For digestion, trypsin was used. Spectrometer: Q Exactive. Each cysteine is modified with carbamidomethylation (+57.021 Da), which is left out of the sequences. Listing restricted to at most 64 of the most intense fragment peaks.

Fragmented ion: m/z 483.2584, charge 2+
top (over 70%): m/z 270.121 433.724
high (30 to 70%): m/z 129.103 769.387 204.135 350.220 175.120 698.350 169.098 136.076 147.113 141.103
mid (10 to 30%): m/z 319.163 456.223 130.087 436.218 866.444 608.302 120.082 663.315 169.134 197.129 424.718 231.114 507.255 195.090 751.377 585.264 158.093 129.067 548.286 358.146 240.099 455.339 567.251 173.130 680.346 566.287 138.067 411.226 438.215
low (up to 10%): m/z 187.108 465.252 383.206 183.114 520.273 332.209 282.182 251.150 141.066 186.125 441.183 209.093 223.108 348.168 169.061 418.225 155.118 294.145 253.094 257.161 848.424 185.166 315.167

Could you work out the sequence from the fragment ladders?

The precursor's neutral mass is 964.502 Da, given m/z 483.2584 and charge 2+.

Series: y; read from: C-terminus; start: water plus a proton (19.018):
y1 147.113: +128.095 = K
y2 204.135: +57.022 = G
y3 319.163: +115.028 = tentatively D
y4 456.223: +137.060 = H
y5 585.264: +129.041 = E
y6 698.350: +113.086 = L/I
y7 769.387: +71.037 = A
y8 866.444: +97.057 = P
Mass difference, last y ion to MH+: 99.07 = V

Result: VPALEH{115.028}GK, incomplete where a mass is shown. Read L as L or I.

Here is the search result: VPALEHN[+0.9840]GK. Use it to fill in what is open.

- N[+0.9840]: calculated 115.027, observed 115.028
Whole peptide: calculated 964.498 Da, measured 964.502.

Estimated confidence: almost certain
Ions assigned: 147.113 (y1), 204.135 (y2), 319.163 (y3), 456.223 (y4), 585.264 (y5), 698.350 (y6), 769.387 (y7), 866.444 (y8), 433.724 (y8++), 197.129 (b2), 129.103 (y1-H2O), 130.087 (y1-NH3), 186.125 (y2-H2O), 187.108 (y2-NH3), 438.215 (y4-H2O), 567.251 (y5-H2O), 680.346 (y6-H2O), 751.377 (y7-H2O), 848.424 (y8-H2O), 424.718 (y8-H2O++), 169.134 (a2), 282.182 (PAL internal), 411.226 (PALE internal), 548.286 (PALEH internal), 663.315 (PALEHN[+0.9840] internal)